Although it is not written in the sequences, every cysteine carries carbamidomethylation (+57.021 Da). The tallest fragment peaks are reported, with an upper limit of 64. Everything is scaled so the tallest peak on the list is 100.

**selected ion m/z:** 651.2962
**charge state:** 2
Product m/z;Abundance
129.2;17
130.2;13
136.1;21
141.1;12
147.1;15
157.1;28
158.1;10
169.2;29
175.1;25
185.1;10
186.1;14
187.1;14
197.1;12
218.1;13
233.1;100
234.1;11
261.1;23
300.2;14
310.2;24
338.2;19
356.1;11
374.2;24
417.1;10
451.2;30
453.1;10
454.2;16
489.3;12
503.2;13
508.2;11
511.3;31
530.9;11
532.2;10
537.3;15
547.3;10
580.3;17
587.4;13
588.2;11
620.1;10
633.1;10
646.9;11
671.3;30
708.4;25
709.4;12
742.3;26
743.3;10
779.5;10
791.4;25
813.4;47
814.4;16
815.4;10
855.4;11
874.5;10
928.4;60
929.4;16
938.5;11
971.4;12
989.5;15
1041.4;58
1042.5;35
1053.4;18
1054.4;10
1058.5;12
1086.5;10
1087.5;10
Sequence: M(+15.99)ILDAACGSGYK
Confidence in the match: secure, 99%
Mods: oxidation on M1
Precursor error: -1.0 ppm
Explained intensity: 51%
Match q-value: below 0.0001
Protein's organism: Trichodesmium erythraeum
Observed mass: 1300.578 Da
Stretches of unproven order: M1-I2, S9-G10
Annotated peaks:
y1 +K: 147.1
y2 +Y: 310.2
y4 +SG: 454.2
y5 +G: 511.3
y6 +C: 671.3
y7 +A: 742.3
y8 +A: 813.4
y9 +D: 928.4
y10 +L: 1041.4
b2 +M(+15.99)I: 261.1
b3 +L: 374.2
b4 +D: 489.3
b7 +AAC: 791.4
y1-H2O: 129.2
a2: 233.1
a5: 532.2
imm Y: 136.1
y7 13C: 743.3
y8 13C: 814.4
y9 13C: 929.4
y10 13C: 1042.5

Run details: In terms of species, the sample is from Trichodesmium erythraeum IMS101. Recorded for this sample: strain: IMS101. Digested with trypsin. Instrument = Orbitrap Fusion. MS2 resolution: low (0.5 m/z tolerance).